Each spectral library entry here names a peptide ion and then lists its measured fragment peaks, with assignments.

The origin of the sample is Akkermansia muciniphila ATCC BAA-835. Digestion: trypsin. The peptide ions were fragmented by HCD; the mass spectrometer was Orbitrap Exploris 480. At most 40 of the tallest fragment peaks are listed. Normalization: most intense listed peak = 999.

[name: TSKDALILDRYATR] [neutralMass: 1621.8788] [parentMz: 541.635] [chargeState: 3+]
> mass=104.053;height=22
> mass=110.071;height=41
> mass=113.071;height=80
> mass=116.070;height=24
> mass=129.102;height=355
> mass=143.081;height=31
> mass=161.074;height=40
> mass=161.092;height=135 a2
> mass=175.119;height=51 y1
> mass=189.087;height=71 b2
> mass=198.124;height=21 int SK-H2O
> mass=216.134;height=76 int SK
> mass=246.156;height=23
> mass=300.155;height=29 b3-NH3
> mass=303.177;height=53
> mass=333.688;height=120 y5^2
> mass=432.213;height=47 b4
> mass=447.743;height=45 y7^2
> mass=473.266;height=117
> mass=478.940;height=222 y12^3
> mass=501.949;height=27
> mass=504.285;height=100 y8^2
> mass=507.950;height=144 y13^3
> mass=510.264;height=26 y4
> mass=520.955;height=63
> mass=526.958;height=52
> mass=529.626;height=25
> mass=529.961;height=33
> mass=535.631;height=85 precursor-H2O^3
> mass=560.828;height=118 y9^2
> mass=596.346;height=398 y10^2
> mass=645.349;height=24 y11-NH3^2
> mass=653.859;height=999 y11^2
> mass=666.380;height=21
> mass=717.910;height=404 y12^2
> mass=752.912;height=24 y13-NH3^2
> mass=761.421;height=119 y13^2
> mass=764.372;height=38 y6-NH3
> mass=877.452;height=55 y7-NH3
> mass=883.387;height=38
$$$$
How sure: very strong

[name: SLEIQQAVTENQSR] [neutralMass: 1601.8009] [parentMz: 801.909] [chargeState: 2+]
> mass=101.071;height=104 imm. Q
> mass=110.071;height=96
> mass=129.102;height=124
> mass=173.128;height=440 a2
> mass=175.119;height=93 y1
> mass=201.123;height=554 b2
> mass=215.139;height=69
> mass=242.150;height=104 int IQ
> mass=257.124;height=83 int QQ
> mass=330.166;height=999 b3
> mass=353.184;height=73
> mass=415.254;height=69 a4
> mass=442.720;height=135
> mass=443.253;height=208 b4
> mass=504.251;height=219 y4
> mass=571.780;height=151 y10-H2O^2
> mass=575.329;height=108
> mass=623.867;height=237
> mass=633.293;height=227 y5
> mass=662.341;height=83
> mass=727.452;height=97
> mass=734.342;height=906 y6
> mass=741.039;height=107
> mass=741.368;height=121
> mass=743.871;height=88
> mass=747.371;height=142
> mass=770.409;height=101 b7
> mass=793.425;height=77
> mass=833.410;height=640 y7
> mass=883.540;height=75
> mass=884.426;height=136
> mass=893.932;height=99
> mass=894.455;height=69
> mass=904.449;height=813 y8
> mass=937.461;height=163
> mass=1015.484;height=173 y9-NH3
> mass=1032.508;height=767 y9
> mass=1143.545;height=195 y10-NH3
> mass=1160.566;height=708 y10
> mass=1273.652;height=197 y11
$$$$
How sure: very strong

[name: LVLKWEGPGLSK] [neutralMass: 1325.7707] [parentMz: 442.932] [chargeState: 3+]
> mass=104.053;height=161
> mass=106.049;height=74
> mass=110.071;height=56
> mass=120.081;height=199
> mass=129.102;height=999 y1-H2O
> mass=147.113;height=69 y1
> mass=159.091;height=58 imm. W
> mass=185.165;height=784 a2
> mass=206.099;height=53
> mass=213.160;height=206 b2
> mass=234.145;height=140 y2
> mass=242.186;height=180 int LK
> mass=251.122;height=103
> mass=251.156;height=75 y5^2
> mass=253.118;height=66
> mass=289.162;height=64
> mass=312.155;height=131
> mass=330.166;height=154
> mass=404.251;height=81 y4
> mass=418.205;height=99
> mass=428.265;height=73 int LKW
> mass=492.761;height=72 y9-NH3^2
> mass=501.275;height=464 y9^2
> mass=523.246;height=142
> mass=524.248;height=156
> mass=555.262;height=134
> mass=556.267;height=135
> mass=557.816;height=318 y10^2
> mass=558.323;height=551 y6
> mass=597.782;height=81
> mass=607.351;height=134 y11^2
> mass=669.363;height=83 y7-H2O
> mass=672.331;height=59
> mass=687.367;height=246 y7
> mass=702.329;height=68
> mass=703.334;height=130
> mass=771.401;height=98
> mass=855.437;height=57 y8-H2O
> mass=873.446;height=882 y8
> mass=1001.542;height=143 y9
$$$$
How sure: very strong